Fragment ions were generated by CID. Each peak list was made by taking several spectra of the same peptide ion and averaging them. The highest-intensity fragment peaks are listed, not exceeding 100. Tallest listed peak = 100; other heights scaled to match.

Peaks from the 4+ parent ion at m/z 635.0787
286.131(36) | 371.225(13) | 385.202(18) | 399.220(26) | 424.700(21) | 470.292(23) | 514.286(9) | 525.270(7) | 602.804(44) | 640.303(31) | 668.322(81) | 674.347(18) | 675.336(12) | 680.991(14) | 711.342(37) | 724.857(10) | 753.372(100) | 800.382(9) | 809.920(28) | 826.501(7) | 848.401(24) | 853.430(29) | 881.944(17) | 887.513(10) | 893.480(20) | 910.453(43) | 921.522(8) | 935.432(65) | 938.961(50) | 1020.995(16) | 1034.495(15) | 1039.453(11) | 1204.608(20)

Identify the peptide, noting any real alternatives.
{"GIDLVYGGGSIGLMGLVSHAVHDGGR": "firm"}

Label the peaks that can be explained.
y6+ at 640.303, y7+ at 711.342, y8+ at 848.401, y8++ at 424.700, y9+ at 935.432, y10+ at 1034.495, y12+ at 1204.608, y12++ at 602.804, y13++ at 668.322, y14++ at 724.857, y15++ at 753.372, y16++ at 809.920, y17++ at 853.430, y18++ at 881.944, y19++ at 910.453, y20++ at 938.961, b3+ at 286.131, b4+ at 399.220, a4+ at 371.225

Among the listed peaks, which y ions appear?
y6, y7, y8, y9, y10, y12, y13, y14, y15, y16, y17, y18, y19 and y20.

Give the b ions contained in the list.
b3 and b4.